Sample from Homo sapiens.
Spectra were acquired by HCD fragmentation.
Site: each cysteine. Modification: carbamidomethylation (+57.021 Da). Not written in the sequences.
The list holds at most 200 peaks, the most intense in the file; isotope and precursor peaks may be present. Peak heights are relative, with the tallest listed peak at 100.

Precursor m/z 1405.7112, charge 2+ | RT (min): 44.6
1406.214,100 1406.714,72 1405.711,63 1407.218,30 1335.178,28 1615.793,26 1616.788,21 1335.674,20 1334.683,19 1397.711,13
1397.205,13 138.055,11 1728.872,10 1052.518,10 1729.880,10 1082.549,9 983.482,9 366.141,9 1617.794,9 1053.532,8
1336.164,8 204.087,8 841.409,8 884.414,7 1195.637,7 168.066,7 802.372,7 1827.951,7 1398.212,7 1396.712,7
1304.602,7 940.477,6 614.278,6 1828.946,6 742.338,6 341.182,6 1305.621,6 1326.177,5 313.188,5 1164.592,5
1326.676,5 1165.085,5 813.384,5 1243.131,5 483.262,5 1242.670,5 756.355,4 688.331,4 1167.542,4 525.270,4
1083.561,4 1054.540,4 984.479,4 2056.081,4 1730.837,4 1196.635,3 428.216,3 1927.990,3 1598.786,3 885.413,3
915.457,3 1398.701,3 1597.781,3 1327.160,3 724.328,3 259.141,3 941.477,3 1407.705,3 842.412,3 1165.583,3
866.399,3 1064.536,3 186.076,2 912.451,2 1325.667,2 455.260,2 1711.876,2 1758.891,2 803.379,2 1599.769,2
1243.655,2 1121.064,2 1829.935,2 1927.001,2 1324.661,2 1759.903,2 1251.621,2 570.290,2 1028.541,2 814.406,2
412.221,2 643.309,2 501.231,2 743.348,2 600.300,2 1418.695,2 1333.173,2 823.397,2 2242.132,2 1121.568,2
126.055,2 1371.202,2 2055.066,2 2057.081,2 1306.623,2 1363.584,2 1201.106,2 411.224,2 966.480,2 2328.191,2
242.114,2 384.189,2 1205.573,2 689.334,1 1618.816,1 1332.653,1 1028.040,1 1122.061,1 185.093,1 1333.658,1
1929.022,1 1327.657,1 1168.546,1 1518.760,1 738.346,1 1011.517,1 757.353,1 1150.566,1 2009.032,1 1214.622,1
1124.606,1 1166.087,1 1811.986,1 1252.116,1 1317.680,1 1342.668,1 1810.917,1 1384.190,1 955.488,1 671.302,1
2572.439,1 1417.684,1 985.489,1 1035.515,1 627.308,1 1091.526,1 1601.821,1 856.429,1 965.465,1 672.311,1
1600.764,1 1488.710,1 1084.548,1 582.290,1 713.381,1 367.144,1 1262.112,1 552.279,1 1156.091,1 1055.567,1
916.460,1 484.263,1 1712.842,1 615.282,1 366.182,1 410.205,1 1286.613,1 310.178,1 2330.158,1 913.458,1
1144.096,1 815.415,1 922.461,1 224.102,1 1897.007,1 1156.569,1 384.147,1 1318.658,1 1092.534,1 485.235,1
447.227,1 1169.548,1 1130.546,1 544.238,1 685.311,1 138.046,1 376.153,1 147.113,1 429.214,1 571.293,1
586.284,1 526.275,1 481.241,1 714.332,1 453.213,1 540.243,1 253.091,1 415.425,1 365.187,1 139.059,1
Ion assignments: 147.113 (y(1) +K); 310.178 (y(2) +Y); 411.224 (y(3) +T); 525.270 (y(4) +N); 688.331 (y(5) +Y); 802.372 (y(6) +N); 915.457 (y(7) +I); 1052.518 (y(8) +H); 1167.542 (y(9) +D); 1304.602 (y(10) +H); 1417.684 (y(11) +I); 1518.760 (y(12) +T); 1615.793 (y(13) +P); 1728.872 (y(14) +L); 1827.951 (y(15) +V); 1927.001 (y(16) +V); 2055.066 (y(18) +GA); 1028.040 (y(18)²⁺); 1121.064 (y(20)²⁺ +GE); 2328.191 (y(21) +S); 1164.592 (y(21)²⁺); 1334.683 (y(25)²⁺); 384.189 (b(5)); 483.262 (b(6) +V); 570.290 (b(7) +S); 627.308 (b(8) +G); 756.355 (b(9) +E); 813.384 (b(10) +G); 884.414 (b(11) +A); 983.482 (b(12) +V); 1082.549 (b(13) +V); 1195.637 (b(14) +L); 1758.891 (b(19)); 2009.032 (b(21) +HI); 1332.653 (b(26)²⁺); 671.302 (y(5)-NH3); 1286.613 (y(10)-H2O); 1597.781 (y(13)-H2O); 1598.786 (y(13)-NH3); 1711.876 (y(14)-NH3); 856.429 (y(14)-NH3²⁺); 1810.917 (y(15)-NH3); 955.488 (y(16)-NH3²⁺); 1156.091 (y(21)-NH3²⁺); 1325.667 (y(25)-H2O²⁺); 1326.177 (y(25)-NH3²⁺); 366.182 (b(5)-H2O); 552.279 (b(7)-H2O); 738.346 (b(9)-H2O); 866.399 (b(11)-H2O); 965.465 (b(12)-H2O); 1064.536 (b(13)-H2O); 455.260 (a(6)); 1396.712 (p-H2O²⁺); 1397.205 (p-NH3²⁺); 1405.711 (p²⁺); 185.093 (int. PS); 224.102 (int. PSG-H2O); 242.114 (int. PSG); 341.182 (int. PSGV); 428.216 (int. PSGVS); 485.235 (int. PSGVSG); 484.263 (b(6) iso1); 526.275 (y(4) iso1); 571.293 (b(7) iso1); 689.334 (y(5) iso1); 757.353 (b(9) iso1); 803.379 (y(6) iso1); 885.413 (b(11) iso1); 916.460 (y(7) iso1); 984.479 (b(12) iso1); 985.489 (b(12) iso2); 1028.541 (y(18)²⁺ iso1); 1083.561 (b(13) iso1); 1121.568 (y(20)²⁺ iso1); 1122.061 (y(20)²⁺ iso2); 1165.085 (y(21)²⁺ iso1); 1165.583 (y(21)²⁺ iso2); 1166.087 (y(21)²⁺ iso3); 1168.546 (y(9) iso1); 1169.548 (y(9) iso2); 1196.635 (b(14) iso1); 1326.676 (y(25)-NH3²⁺ iso1); 1335.178 (y(25)²⁺ iso1); 1335.674 (y(25)²⁺ iso2); 1336.164 (y(25)²⁺ iso3); 1397.711 (p-NH3²⁺ iso1); 1398.212 (p-NH3²⁺ iso2); 1406.214 (p²⁺ iso1); 1406.714 (p²⁺ iso2); 1407.218 (p²⁺ iso3); 1616.788 (y(13) iso1); 1617.794 (y(13) iso2); 1729.880 (y(14) iso1); 1759.903 (b(19) iso1); 1828.946 (y(15) iso1); 1829.935 (y(15) iso2); 1927.990 (y(16) iso1); 2056.081 (y(18) iso1); 2057.081 (y(18) iso2)
Best match: AAPSGVSGEGAVVLPTIHDHINYNTYK, probability 99%
Elemental formula: C125H192N34O40
Theoretical neutral mass: 2809.4035 Da
Mass error: +1.5 ppm
Protein match: Leucine-rich repeat-containing protein 4 (LRRC4, Q9HBW1)
Organism: Homo sapiens
Order taken from the database: P3-G5